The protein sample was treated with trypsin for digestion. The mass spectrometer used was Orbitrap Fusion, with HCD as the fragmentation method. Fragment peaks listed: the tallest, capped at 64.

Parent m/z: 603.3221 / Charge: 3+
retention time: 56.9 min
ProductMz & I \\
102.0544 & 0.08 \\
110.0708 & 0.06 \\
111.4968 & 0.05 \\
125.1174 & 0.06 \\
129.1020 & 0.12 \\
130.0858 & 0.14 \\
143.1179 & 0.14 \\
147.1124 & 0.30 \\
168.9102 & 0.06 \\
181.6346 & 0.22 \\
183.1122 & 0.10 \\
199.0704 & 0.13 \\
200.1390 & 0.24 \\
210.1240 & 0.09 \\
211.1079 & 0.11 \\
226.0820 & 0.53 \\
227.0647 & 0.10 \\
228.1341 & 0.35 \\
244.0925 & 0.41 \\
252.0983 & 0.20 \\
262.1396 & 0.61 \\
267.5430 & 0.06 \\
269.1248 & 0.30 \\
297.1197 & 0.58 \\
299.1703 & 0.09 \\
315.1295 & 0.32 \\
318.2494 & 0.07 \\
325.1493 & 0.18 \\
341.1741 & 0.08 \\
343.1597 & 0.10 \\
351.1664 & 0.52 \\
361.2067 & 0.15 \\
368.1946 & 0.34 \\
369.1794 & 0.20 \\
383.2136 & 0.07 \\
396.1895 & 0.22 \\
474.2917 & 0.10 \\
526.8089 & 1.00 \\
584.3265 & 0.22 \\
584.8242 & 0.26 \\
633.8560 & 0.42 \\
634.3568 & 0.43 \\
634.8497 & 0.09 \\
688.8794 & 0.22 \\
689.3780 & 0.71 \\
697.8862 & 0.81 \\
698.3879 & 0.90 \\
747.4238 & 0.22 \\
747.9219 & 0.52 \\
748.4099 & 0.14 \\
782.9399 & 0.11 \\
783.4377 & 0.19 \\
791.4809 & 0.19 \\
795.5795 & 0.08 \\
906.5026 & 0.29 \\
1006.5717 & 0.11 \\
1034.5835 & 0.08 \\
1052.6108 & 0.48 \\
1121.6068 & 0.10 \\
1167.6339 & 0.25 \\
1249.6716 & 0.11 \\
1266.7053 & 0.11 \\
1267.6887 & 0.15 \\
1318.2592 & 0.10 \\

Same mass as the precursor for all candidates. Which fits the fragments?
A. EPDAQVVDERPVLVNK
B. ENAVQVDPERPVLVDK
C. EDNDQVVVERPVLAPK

Pick B, ENAVQVDPERPVLVDK.

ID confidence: 99%
Interpreted peaks:
526.8089,y9^2
698.3879,y12^2+i
697.8862,y12^2
689.3780,y12-NH3^2
262.1396,y2
297.1197,b3-H2O
226.0820,b2-H2O
1052.6108,y9
634.3568,y11^2+i
633.8560,y11^2
244.0925,b2
228.1341,internal-VQ
315.1295,b3
147.1124,y1
584.8242,y10^2+i
1167.6339,y10
200.1390,internal-VQ-CO
688.8794,y12-H2O^2
396.1895,b4-H2O
584.3265,y10^2
747.4238,y13^2
783.4377,y14^2+i
361.2067,y3
130.0858,y1-NH3
129.1020,y1-H2O
782.9399,y14^2
1249.6716,y11-NH3
1266.7053,y11
343.1597,internal-QVD
227.0647,b2-NH3
474.2917,y4
299.1703,internal-AVQ
102.0544,a1